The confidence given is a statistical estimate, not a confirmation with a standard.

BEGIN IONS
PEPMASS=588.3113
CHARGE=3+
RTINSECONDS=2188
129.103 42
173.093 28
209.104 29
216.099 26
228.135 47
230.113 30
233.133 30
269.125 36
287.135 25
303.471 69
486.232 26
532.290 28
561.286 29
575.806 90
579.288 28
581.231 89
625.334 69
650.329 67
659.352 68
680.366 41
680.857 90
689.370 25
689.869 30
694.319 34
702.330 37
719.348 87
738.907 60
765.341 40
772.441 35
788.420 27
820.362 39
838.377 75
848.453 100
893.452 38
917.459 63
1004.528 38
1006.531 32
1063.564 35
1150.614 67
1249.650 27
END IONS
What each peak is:
y5: 659.352
y6 +I: 772.441
y8 +PH: 1006.531
y9 +G: 1063.564
y9++: 532.290
y10 +S: 1150.614
y10++: 575.806
y11 +V: 1249.650
y11++: 625.334
y12++ +Q: 689.370
y13++ +V: 738.907
b3 +ASQ: 287.135
y12-H2O++: 680.366
y12-NH3++: 680.857
b3-H2O: 269.125
y12++ iso1: 689.869
Likeliest peptide: ASQVQVSGPHIENLQR
Chance of being right: 0.99
Modified residues: none; Monoisotopic mass: 1761.9122 Da; Mass error: -0.1 ppm; Bonds covered: 8 of 15; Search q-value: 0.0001; Source protein: Pyrroline-5-carboxylate reductase (P5cr, Q6NP47); Location: 93-108; Taxon: Drosophila melanogaster; Measured neutral mass: 1761.912 Da

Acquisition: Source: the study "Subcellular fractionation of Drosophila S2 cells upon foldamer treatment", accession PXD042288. The sample originates from Drosophila melanogaster. Sample details: material: cultured cells; medium: Schneider's Drosophila medium; time: 48 h. Proteins were subjected to digestion with trypsin. Fragmentation: HCD; instrument: Q Exactive HF.